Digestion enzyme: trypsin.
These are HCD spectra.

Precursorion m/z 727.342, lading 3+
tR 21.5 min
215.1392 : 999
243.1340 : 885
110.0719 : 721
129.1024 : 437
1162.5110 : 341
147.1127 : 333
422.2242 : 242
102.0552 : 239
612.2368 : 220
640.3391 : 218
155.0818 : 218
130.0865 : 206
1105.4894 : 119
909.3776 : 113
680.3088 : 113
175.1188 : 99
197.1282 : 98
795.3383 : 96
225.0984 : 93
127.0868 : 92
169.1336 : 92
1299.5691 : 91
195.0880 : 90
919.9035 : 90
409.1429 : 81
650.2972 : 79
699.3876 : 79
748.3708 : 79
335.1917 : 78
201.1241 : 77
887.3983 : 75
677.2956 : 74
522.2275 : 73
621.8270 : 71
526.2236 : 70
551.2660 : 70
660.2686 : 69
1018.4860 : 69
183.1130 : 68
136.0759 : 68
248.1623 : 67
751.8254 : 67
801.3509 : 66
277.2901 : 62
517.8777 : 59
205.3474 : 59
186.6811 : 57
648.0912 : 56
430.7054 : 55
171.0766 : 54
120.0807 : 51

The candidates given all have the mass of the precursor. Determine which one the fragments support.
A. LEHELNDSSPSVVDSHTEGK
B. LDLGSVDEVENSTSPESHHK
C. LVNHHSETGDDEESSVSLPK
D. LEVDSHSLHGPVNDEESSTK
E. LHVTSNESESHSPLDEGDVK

Option D, LEVDSHSLHGPVNDEESSTK. Per candidate, the matched b and y ions number 2 for A, 2 for B, 1 for C, 15 for D and 1 for E.

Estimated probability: 99%
Interpreted peaks: y1 (147.11) | y2 (248.16) | y3 (335.19) | y4 (422.22) | y5 (551.27) | y6 (680.31) | y7 (795.34) | y8 (909.38) | y10 (1105.49) | y11 (1162.51) | y12 (1299.57) | y12^2 (650.30) | y17^2 (919.90) | b2 (243.13) | b9 (1018.49) | y1-18 (129.10) | y1-17 (130.09) | a2 (215.14) | internal-GP-28 (127.09) | internal-GP (155.08) | internal-PV-28 (169.13) | internal-SL-18 (183.11) | internal-HG (195.09) | internal-PV (197.13) | internal-SL (201.12) | internal-SH (225.10) | imm. E (102.06) | imm. H (110.07)